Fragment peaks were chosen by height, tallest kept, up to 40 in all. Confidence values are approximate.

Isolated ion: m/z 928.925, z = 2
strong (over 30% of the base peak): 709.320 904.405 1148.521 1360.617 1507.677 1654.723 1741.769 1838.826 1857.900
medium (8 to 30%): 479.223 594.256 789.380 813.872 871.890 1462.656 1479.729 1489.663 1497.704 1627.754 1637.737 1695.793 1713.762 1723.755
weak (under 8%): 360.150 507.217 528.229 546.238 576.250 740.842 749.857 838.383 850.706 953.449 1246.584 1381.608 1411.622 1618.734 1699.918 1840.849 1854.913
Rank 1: DETSLSRDPFPDFFSP (prob. 0.99)
Modified residues: none; Calculated mass: 1855.8265 Da; Cleavages seen: 8 of 15; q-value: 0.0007
Identified fragments:
1741.769,b15
1654.723,b14
1507.677,b13
1148.521,b10
709.320,y6
1360.617,b12
904.405,b8
1723.755,b15-H2O
594.256,y5-H2O
789.380,b7
1489.663,b13-H2O
1637.737,b14-NH3
479.223,y4-H2O
953.449,y8
528.229,b5-H2O
546.238,b5
838.383,y7-H2O

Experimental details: Organism(s): Sus scrofa domesticus. Conditions of this sample: material: wound fluid from dressing; time: 24 hours post infection (day 1); extract: endogenous peptides (30 kDa filtrate). Proteolysis was carried out with trypsin. Acquisition was done on timsTOF HT.